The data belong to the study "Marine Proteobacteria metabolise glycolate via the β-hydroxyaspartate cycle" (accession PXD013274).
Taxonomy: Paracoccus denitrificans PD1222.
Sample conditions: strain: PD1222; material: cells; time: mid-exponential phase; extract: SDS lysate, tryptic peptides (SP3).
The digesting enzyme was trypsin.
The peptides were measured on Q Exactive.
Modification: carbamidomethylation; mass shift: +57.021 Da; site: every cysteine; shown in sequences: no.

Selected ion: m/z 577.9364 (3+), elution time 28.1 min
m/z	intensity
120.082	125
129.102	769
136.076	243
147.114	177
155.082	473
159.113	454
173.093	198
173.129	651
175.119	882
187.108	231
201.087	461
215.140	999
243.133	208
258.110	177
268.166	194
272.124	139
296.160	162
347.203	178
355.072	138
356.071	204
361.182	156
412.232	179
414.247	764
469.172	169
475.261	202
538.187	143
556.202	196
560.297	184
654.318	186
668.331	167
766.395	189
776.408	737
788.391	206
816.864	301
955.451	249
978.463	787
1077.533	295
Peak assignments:
y1 +R	175.119
y3 +TA	347.203
y4 +Q	475.261
y7 +GPF	776.408
y9 +SD	978.463
y10 +V	1077.533
y15++	816.864
b2 +VS	187.108
a2	159.113
imm(F)	120.082
What it could be:
1) VSDESHVSDGPFQTAR	confident, 99%
Elemental formula: C72H110N22O28
Calculated monoisotopic mass: 1730.7860 Da
Mass error: +0.8 ppm
Cleavages seen: 8 of 15
Protein: Magnesium transporter MgtE (Pden_1386, A1B1U3)
Residues: 304-319
Taxon: Paracoccus denitrificans
Observed mass: 1730.787 Da
Order not shown by the fragments: D3-H6, S8-D9, G10-F12, T14-A15